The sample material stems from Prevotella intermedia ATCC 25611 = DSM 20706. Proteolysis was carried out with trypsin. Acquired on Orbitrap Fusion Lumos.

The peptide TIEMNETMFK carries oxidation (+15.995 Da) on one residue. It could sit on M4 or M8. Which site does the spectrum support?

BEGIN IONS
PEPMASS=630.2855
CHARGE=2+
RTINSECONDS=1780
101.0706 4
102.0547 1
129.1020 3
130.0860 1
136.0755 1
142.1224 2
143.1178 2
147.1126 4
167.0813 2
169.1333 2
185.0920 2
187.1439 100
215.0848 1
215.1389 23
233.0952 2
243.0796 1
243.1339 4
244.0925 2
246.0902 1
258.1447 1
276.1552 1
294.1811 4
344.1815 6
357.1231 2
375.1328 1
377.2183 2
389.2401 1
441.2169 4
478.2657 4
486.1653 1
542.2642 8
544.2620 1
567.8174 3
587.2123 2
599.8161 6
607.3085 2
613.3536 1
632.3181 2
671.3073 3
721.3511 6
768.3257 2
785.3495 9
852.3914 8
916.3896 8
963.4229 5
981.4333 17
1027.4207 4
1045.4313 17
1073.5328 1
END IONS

The site is M8: TIEMNETM[+15.9949]FK. The signal assigned to y3 at 441.2169, y4 at 542.2642 and y6 at 785.3495 is compatible with M8 and not with M4.

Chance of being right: 99%
Ions assigned: 102.0547: immonium E, 129.1020: y1-H2O, 130.0860: y1-NH3, 147.1126: y1, 187.1439: a2, 215.1389: b2, 243.1339: int. IE, 244.0925: int. NE, 246.0902: int. MN, 294.1811: y2, 344.1815: b3, 357.1231: int. EMN-H2O, 375.1328: int. EMN, 377.2183: y3-CH4SO, 441.2169: y3, 478.2657: y4-CH4SO, 542.2642: y4, 607.3085: y5-CH4SO, 671.3073: y5, 721.3511: y6-CH4SO, 768.3257: y6-NH3, 785.3495: y6, 852.3914: y7-CH4SO, 916.3896: y7, 981.4333: y8-CH4SO, 1027.4207: y8-H2O, 1045.4313: y8